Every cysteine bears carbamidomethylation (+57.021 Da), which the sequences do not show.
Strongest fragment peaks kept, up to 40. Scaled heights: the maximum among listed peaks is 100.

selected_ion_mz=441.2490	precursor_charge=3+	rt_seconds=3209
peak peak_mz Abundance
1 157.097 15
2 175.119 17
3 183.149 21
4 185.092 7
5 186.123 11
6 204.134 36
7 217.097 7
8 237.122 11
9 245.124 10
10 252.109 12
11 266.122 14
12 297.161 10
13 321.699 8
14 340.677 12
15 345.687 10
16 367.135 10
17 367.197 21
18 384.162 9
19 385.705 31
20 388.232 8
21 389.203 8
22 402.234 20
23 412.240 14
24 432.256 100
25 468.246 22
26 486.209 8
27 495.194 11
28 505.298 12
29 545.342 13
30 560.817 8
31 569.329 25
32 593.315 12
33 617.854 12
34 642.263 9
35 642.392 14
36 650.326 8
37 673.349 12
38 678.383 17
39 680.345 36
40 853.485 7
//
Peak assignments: 175.119 y1, 432.256 y4, 545.342 y5, 642.392 y6, 321.699 y6^2, 853.485 y8, 505.298 y9^2, 569.329 y10^2, 617.854 y11^2, 412.240 y11^3, 185.092 b2, 680.345 b6, 340.677 b6^2, 389.203 b7^2, 245.124 y2-NH3, 560.817 y10-NH3^2, 157.097 a2, 593.315 int. PQRPN
Matches: {"SPQRPNPIGLSR": 0.99}
Mods: none
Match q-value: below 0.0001
Measured neutral mass: 1320.725 Da
Likely also present: FDNHQPLTYGK, charge 3, m/z 440.55; its peaks: 204.134 y2, 367.197 y3, 468.246 y4, 642.263 b5, 678.383 y6

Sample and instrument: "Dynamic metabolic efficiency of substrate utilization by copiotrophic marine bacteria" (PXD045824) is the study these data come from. Species listed for the study: Alteromonas macleodii and Ruegeria pomeroyi DSS-3. The sample was digested using trypsin. For these measurements the instrument was Orbitrap Fusion.